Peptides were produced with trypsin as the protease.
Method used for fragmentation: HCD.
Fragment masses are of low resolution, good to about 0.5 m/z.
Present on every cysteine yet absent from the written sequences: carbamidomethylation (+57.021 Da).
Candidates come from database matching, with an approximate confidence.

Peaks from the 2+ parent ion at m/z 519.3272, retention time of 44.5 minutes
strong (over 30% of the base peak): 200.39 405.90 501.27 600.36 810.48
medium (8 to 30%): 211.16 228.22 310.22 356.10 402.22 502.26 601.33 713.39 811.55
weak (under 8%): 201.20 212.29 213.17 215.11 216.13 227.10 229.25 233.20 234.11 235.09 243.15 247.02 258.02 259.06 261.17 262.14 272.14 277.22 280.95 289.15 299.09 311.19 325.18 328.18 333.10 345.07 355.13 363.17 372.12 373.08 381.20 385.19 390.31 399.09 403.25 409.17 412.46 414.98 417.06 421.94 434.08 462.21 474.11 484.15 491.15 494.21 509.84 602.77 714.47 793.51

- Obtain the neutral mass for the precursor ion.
  The value is 1036.640 Da, the product of (m/z − 1.00728) and 2.

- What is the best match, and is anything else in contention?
  NIPLVVLNR (0.99)

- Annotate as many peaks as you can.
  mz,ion
810.48,y7
405.90,y7²⁺
600.36,y5
501.27,y4
811.55,y7 iso1
211.16,b2-NH3
713.39,y6
228.22,b2
601.33,y5 iso1
502.26,y4 iso1
402.22,y3
289.15,y2
793.51,y7-NH3
714.47,y6 iso1
272.14,y2-NH3
325.18,b3
403.25,y3 iso1

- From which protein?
  Probable HTH-type transcriptional repressor ExuR (exuR, Q9JMQ1), residues 137 to 145.

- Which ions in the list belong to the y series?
  y2, y3, y4, y5, y6 and y7.

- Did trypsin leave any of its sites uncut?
  There are none.